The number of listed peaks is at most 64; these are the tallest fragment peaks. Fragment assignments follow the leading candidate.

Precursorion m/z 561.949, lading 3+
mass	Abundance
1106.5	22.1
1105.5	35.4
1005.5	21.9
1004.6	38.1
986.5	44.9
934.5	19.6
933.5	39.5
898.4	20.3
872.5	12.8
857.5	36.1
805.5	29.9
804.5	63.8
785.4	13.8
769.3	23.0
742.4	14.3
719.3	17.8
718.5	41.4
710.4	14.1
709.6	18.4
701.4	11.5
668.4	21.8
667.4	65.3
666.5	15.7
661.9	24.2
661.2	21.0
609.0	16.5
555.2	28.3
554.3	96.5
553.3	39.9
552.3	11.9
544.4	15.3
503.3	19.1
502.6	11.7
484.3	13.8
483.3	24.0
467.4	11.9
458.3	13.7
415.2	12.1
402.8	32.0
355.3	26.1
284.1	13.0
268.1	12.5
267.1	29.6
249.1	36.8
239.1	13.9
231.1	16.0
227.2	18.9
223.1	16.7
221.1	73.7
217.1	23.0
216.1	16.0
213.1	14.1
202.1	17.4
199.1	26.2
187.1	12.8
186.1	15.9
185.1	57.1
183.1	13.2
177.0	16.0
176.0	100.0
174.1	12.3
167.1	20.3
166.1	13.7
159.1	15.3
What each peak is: 185.1: y1 +R(+10), 355.3: y3 +GL, 483.3: y4 +Q, 554.3: y5 +A, 667.4: y6 +I, 804.5: y7 +H, 402.8: y7^2, 933.5: y8 +E, 467.4: y8^2, 1004.6: y9 +A, 502.6: y9^2, 1105.5: y10 +T, 553.3: y10^2, 661.2: y12^2 +SE, 718.5: y13^2 +N, 249.1: b2 +FT, 167.1: y1-18, 231.1: b2-18, 221.1: a2, 555.2: y5+i, 668.4: y6+i, 805.5: y7+i, 934.5: y8+i, 1005.5: y9+i, 1106.5: y10+i
Plausible peptides:
- FTNSETAEHIAQGLR(+10) (99%)
PTMs: a heavy SILAC label on R15
Calculated mass: 1682.8252 Da
Bond coverage: 11 of 14
Protein: Tyrosine-protein kinase BTK (BTK, Q06187)
Species: Homo sapiens
Neutral mass: 1682.825 Da

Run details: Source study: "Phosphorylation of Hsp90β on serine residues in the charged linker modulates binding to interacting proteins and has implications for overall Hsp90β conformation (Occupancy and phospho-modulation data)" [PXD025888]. The sample derives from Homo sapiens. The instrument in this experiment was Orbitrap Fusion. Fragments were measured at unit resolution, so match them within 0.5 m/z.